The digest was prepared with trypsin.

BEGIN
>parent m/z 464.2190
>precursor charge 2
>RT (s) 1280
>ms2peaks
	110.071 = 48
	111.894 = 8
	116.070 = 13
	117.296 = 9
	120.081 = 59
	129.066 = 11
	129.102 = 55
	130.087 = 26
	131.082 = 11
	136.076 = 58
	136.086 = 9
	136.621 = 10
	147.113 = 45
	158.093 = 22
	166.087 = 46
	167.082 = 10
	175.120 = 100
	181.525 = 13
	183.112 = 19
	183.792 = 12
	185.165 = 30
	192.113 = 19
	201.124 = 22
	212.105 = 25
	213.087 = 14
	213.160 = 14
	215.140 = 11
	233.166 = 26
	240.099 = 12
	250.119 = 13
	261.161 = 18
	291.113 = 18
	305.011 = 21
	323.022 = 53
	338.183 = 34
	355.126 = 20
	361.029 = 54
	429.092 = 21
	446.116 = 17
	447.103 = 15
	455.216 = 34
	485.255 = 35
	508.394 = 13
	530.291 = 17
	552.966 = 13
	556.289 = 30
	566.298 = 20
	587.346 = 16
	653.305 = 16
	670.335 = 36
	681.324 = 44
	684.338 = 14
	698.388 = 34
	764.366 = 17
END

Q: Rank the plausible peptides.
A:
#1 QENAFYR (99%)

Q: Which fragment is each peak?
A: imm(F) at 120.081, imm(Y) at 136.076, y1-NH3 at 158.093, y1 at 175.120, b2-H2O at 240.099, y2 at 338.183, b3-NH3 at 355.126, p-H2O(2+) at 455.216, y3 at 485.255, y4 at 556.289, y5-NH3 at 653.305, y5 at 670.335

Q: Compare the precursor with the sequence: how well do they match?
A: Theoretical m/z = 464.2196, thus error = -1.3 ppm.

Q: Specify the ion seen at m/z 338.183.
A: The ion y2 gives the peak at m/z 338.183; it corresponds to the last 2 residues (YR), charge 1+.